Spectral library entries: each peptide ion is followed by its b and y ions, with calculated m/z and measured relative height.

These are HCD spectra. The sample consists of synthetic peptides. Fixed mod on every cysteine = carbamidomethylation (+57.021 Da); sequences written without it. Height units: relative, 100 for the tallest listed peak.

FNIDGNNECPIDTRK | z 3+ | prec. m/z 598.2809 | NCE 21
904.380, Intensität 2 (b(8))
889.456, Intensität 2 (y(7))
823.384, Intensität 19 (y(14)²⁺)
766.362, Intensität 100 (y(13)²⁺)
729.425, Intensität 10 (y(6))
709.820, Intensität 91 (y(12)²⁺)
652.307, Intensität 41 (y(11)²⁺)
623.796, Intensität 6 (y(10)²⁺)
566.774, Intensität 5 (y(9)²⁺)
519.289, Intensität 3 (y(4))
490.230, Intensität 4 (b(4))
445.232, Intensität 6 (y(7)²⁺)
404.262, Intensität 3 (y(3))
375.203, Intensität 11 (b(3))
365.216, Intensität 6 (y(6)²⁺)
262.119, Intensität 58 (b(2))
147.113, Intensität 2 (y(1))

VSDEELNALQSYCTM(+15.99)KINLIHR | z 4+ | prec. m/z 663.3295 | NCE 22
989.503, Intensität 11 (y(16)²⁺)
932.482, Intensität 7 (y(15)²⁺)
896.964, Intensität 18 (y(14)²⁺)
858.384, Intensität 34 (b(8))
851.081, Intensität 60 (y(21)³⁺)
840.421, Intensität 100 (y(13)²⁺)
822.070, Intensität 64 (y(20)³⁺)
787.347, Intensität 16 (b(7))
783.728, Intensität 8 (y(19)³⁺)
776.392, Intensität 72 (y(12)²⁺)
740.714, Intensität 12 (y(18)³⁺)
732.876, Intensität 28 (y(11)²⁺)
697.699, Intensität 16 (y(17)³⁺)
673.304, Intensität 9 (b(6))
660.005, Intensität 13 (y(16)³⁺)
651.344, Intensität 39 (y(10)²⁺)
598.311, Intensität 20 (y(14)³⁺)
571.329, Intensität 4 (y(9)²⁺)
560.617, Intensität 12 (y(13)³⁺)
560.220, Intensität 9 (b(5))
520.805, Intensität 6 (y(8)²⁺)
517.931, Intensität 7 (y(12)³⁺)
488.920, Intensität 3 (y(11)³⁺)
431.177, Intensität 7 (b(4))
425.262, Intensität 5 (y(3))
302.135, Intensität 3 (b(3))
187.108, Intensität 35 (b(2))
175.119, Intensität 7 (y(1))

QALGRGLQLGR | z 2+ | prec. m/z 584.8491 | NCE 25
994.579, Intensität 6 (b(10))
824.474, Intensität 3 (b(8))
643.389, Intensität 8 (y(6))
586.367, Intensität 2 (y(5))
526.310, Intensität 3 (b(5))
473.283, Intensität 2 (y(4))
345.224, Intensität 2 (y(3))
313.187, Intensität 2 (b(3))
232.140, Intensität 2 (y(2))
200.103, Intensität 100 (b(2))
175.119, Intensität 14 (y(1))

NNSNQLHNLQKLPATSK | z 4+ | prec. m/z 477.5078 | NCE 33
1099.647, Intensität 1 (y(10))
872.520, Intensität 3 (y(8))
744.461, Intensität 9 (y(7))
675.399, Intensität 6 (y(12)²⁺)
618.857, Intensität 14 (y(11)²⁺)
616.366, Intensität 12 (y(6))
560.313, Intensität 4 (y(15)³⁺)
550.327, Intensität 6 (y(10)²⁺)
531.302, Intensität 3 (y(14)³⁺)
503.282, Intensität 100 (y(5))
450.602, Intensität 2 (y(12)³⁺)
412.907, Intensität 1 (y(11)³⁺)
406.230, Intensität 14 (y(4))
372.734, Intensität 3 (y(7)²⁺)
335.193, Intensität 20 (y(3))
252.145, Intensität 26 (y(5)²⁺)
234.145, Intensität 13 (y(2))
229.093, Intensität 7 (b(2))
147.113, Intensität 20 (y(1))

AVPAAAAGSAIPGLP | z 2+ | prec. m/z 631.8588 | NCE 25
1147.647, Intensität 23 (b(14))
1034.563, Intensität 14 (b(13))
977.541, Intensität 21 (b(12))
880.489, Intensität 62 (b(11))
782.441, Intensität 2 (y(9))
767.405, Intensität 23 (b(10))
711.404, Intensität 9 (y(8))
696.367, Intensität 7 (b(9))
609.336, Intensität 5 (b(8))
552.314, Intensität 12 (b(7))
496.313, Intensität 2 (y(5))
481.277, Intensität 9 (b(6))
410.240, Intensität 7 (b(5))
383.229, Intensität 100 (y(4))
339.203, Intensität 3 (b(4))
286.176, Intensität 4 (y(3))
268.166, Intensität 65 (b(3))
229.155, Intensität 7 (y(2))
171.113, Intensität 6 (b(2))
116.071, Intensität 78 (y(1))

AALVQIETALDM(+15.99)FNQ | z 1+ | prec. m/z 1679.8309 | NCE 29
1533.762, Intensität 8 (b(14))
1419.719, Intensität 10 (b(13))
1325.604, Intensität 11 (y(11))
1272.650, Intensität 22 (b(12))
1197.546, Intensität 14 (y(10))
1125.615, Intensität 35 (b(11))
1084.462, Intensität 25 (y(9))
1010.588, Intensität 47 (b(10))
955.419, Intensität 42 (y(8))
897.504, Intensität 100 (b(9))
854.371, Intensität 38 (y(7))
826.467, Intensität 51 (b(8))
783.334, Intensität 32 (y(6))
725.419, Intensität 46 (b(7))
670.250, Intensität 17 (y(5))
596.377, Intensität 60 (b(6))
555.223, Intensität 19 (y(4))
483.293, Intensität 54 (b(5))
408.188, Intensität 12 (y(3))
355.234, Intensität 25 (b(4))
261.119, Intensität 7 (y(2))
256.166, Intensität 19 (b(3))